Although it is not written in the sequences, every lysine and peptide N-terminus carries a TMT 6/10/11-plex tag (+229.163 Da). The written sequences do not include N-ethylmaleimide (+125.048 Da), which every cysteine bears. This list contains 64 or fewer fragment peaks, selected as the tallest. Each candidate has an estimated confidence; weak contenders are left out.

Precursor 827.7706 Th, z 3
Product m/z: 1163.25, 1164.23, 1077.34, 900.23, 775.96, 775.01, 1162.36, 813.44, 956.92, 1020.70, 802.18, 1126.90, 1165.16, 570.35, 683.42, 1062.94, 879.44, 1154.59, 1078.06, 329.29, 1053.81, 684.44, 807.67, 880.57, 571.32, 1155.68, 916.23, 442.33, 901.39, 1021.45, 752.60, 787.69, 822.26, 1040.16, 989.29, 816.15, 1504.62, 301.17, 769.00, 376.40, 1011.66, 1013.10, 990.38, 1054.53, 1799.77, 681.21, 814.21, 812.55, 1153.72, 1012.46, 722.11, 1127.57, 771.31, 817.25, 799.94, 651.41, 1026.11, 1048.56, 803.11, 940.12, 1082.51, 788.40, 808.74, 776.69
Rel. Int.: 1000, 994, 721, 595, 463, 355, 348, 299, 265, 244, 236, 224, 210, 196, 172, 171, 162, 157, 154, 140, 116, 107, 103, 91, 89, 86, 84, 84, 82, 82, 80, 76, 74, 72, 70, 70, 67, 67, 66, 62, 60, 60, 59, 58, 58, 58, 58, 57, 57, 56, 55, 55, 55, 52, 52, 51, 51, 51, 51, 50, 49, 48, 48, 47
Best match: VLQLPVVSGTCECFQK, carrying a sodium ion in place of a proton (+21.982 Da) at an undetermined site 90%
Source protein: Perilipin-1 (Plin1, Q8CGN5); Position in protein: 24-39; Organism: Mus musculus
Ions assigned:
651.41,y3
879.44,y4
752.60,y9 2+
900.23,y12 2+
956.92,y13 2+
1020.70,y14 2+
1077.34,y15 2+
329.29,b1
442.33,b2
570.35,b3
683.42,b4
916.23,b13 2+
1053.81,b15 2+
1048.56,b8-NH3
301.17,a1
802.18,b12 2+ or y10 2+
571.32,b3 isotope
880.57,y4 isotope

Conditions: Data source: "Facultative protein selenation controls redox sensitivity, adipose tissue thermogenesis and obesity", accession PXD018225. The sample under study is from Mus musculus. Protease used: trypsin. Instrument: LTQ Orbitrap Velos; fragmentation: CID. Expect fragment mass errors of up to 0.5 m/z.